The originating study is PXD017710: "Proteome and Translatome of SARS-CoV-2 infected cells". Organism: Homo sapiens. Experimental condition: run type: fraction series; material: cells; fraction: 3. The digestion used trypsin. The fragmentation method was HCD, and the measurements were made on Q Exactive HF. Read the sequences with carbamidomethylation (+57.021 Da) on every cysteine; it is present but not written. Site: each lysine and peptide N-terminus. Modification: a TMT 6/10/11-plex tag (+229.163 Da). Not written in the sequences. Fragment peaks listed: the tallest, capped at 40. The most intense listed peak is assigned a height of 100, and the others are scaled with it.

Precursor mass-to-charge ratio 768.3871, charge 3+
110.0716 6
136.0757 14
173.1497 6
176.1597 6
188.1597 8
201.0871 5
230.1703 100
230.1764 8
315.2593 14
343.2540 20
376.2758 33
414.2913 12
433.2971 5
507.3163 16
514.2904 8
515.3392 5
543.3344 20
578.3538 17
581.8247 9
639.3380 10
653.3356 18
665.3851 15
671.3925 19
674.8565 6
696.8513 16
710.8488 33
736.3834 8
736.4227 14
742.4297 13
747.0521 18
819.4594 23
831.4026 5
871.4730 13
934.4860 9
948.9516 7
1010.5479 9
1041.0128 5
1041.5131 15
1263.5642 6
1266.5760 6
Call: LAEQAERYDDM[Oxidation]ASAMK - 99%
Formula: C91[13C]8H161N23[15N]2O33S2 | Explained intensity: 77% | Bonds covered: 14 of 15 | Protein match: 14-3-3 protein eta (YWHAH, Q04917) | Position in protein: 13-28 | Organism: Homo sapiens | Measured neutral mass: 2302.139 Da | Order not fixed by the main ion series: Y8-D9
Fragment assignments: 376.28 (y1); 507.32 (y2); 578.35 (y3); 665.39 (y4); 736.42 (y5); 343.25 (b1); 414.29 (b2); 543.33 (b3); 671.39 (b4); 742.43 (b5); 871.47 (b6); 514.29 (b7++); 653.34 (b9++); 710.85 (b10++); 819.46 (y6-CH4SO); 934.49 (y7-CH4SO); 1010.55 (b7-NH3); 315.26 (a1); 515.34 (a3); 747.05 (precursor-CH4SO+++); 201.09 (internal AE); 136.08 (imm(Y)); 230.17 (tag ion)